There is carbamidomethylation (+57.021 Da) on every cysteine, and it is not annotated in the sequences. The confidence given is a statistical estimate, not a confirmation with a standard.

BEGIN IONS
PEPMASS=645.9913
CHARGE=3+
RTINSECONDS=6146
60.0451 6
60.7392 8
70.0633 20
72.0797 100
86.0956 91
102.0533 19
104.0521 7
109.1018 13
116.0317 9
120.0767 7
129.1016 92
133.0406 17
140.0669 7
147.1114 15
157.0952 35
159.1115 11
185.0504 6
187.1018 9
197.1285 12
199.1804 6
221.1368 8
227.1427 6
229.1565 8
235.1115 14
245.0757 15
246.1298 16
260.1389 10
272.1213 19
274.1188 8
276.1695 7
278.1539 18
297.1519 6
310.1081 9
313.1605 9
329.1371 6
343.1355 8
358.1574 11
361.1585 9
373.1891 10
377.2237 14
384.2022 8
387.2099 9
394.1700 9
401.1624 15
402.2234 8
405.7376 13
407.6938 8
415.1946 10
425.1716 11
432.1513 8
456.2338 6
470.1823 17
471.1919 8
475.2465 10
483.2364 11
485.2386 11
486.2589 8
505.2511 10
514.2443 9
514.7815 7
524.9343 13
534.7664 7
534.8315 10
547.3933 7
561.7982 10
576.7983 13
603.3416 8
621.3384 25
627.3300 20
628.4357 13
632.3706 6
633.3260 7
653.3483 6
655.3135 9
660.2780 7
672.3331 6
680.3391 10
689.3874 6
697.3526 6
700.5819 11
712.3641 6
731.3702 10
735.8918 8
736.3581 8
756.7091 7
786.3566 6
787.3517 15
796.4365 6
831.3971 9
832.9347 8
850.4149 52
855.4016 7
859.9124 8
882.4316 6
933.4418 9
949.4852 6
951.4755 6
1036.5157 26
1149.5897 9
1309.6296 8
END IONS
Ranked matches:
1. GVDELLCISVNDPFVMK - 99%
Modified residues: only the fixed ones | Molecular formula: C85H138N20O27S2 | Monoisotopic mass: 1934.9482 Da | Matched intensity: 55% | Bond coverage: 14 of 16 | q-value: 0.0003 | Protein: Glutaredoxin-dependent peroxiredoxin (L484_001936, W9SEV0) | Protein positions: 70-86 | Observed mass: 1934.952 Da
Peaks accounted for: 60.05: S immonium; 70.06: P immonium; 72.08: V immonium; 86.10: L/I immonium; 102.05: E immonium; 104.05: M immonium; 129.10: a2; 133.04: C(cam) immonium; 147.11: y1; 157.10: b2; 245.08: internal-DE; 260.14: y2-H2O; 272.12: b3; 274.12: internal-LC; 278.15: y2; 358.16: internal-DEL; 377.22: y3; 401.16: b4; 475.25: y8++; 514.24: b5; 621.34: y5; 627.33: b6; 655.31: y11++; 736.36: y6; 787.35: b7; 832.93: y14++; 850.41: y7; 882.43: b8-H2O; 949.49: y8; 1036.52: y9; 1149.59: y10; 1309.63: y11

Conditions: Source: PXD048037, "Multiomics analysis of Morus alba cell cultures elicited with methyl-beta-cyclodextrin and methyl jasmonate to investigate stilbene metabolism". Source organism: Morus alba. Lyophilized cells washed, phenol protein extraction, methanol/ammonium acetate precipitation, trypsin digestion, C18 cleanup; Agilent 1290 UHPLC with AdvanceBio Peptide mapping column, 3-40% ACN gradient, 6550 iFunnel Q-TOF, Auto MS/MS top 20, label-free. Conditions of this sample: material: suspension culture cells; extract: total protein, phenol extraction, tryptic digest. Digestion was done with trypsin. Mass spectrometer 6550 iFunnel Q-TOF LC/MS, fragmentation CID.